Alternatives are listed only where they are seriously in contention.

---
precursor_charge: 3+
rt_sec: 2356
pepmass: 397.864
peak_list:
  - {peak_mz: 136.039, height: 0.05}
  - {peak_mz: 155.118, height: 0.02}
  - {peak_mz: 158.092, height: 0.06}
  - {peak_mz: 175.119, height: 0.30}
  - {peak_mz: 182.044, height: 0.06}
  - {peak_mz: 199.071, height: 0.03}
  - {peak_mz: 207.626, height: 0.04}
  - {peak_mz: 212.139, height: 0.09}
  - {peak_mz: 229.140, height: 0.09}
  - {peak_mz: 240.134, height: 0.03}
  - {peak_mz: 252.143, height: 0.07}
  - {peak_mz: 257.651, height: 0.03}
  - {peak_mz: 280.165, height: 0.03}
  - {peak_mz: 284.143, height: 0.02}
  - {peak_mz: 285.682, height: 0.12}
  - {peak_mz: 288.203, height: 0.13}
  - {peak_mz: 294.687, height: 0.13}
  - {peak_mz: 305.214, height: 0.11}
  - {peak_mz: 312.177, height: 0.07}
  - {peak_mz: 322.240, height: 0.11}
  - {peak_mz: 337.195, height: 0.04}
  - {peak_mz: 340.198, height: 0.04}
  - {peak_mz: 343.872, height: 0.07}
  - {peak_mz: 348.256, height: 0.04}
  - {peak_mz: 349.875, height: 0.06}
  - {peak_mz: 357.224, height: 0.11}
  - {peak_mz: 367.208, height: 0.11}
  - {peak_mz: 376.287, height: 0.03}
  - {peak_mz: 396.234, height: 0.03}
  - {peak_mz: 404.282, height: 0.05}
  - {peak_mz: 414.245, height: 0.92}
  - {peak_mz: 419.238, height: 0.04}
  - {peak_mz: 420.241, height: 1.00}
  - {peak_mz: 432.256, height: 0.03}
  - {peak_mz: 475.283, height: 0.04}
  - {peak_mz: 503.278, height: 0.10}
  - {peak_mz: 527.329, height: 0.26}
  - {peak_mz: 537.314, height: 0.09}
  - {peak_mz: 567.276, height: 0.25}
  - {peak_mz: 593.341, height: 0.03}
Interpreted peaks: b1 (420.241), y4-H3PO4 (414.245), y1 (175.119), y5-H3PO4 (527.329), b2 (567.276), y2 (288.203), y3-H3PO4 (357.224), cleaved tag (305.214), b2-CH4SO (503.278), y1-NH3 (158.092), y4-H3PO4 2+ (207.626)
Match: [TMTpro]-DM[Oxidation]LGS[Phospho]LR
Reliability: 99%
Modifications: a TMTpro tag on the N-terminus, oxidation on M2 and phosphorylation on S5 | Calculated mass: 1190.5691 Da | Share of listed intensity explained: 67% | Bond coverage: 4 of 6 | Source protein: Cdc42 effector protein 4 (CDC42EP4, Q9H3Q1) | Taxon: Homo sapiens | Measured neutral mass: 1190.570 Da | Residues whose order the peaks leave open: L3-S5

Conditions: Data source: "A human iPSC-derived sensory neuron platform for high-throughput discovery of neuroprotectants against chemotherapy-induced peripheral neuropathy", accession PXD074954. Sample from Homo sapiens. Sample details: run type: fraction series; extract: Fe-NTA phosphopeptide enrichment; fraction: 9. Protein digestion was performed with trypsin. Acquisition details: instrument Orbitrap Ascend, fragmentation HCD.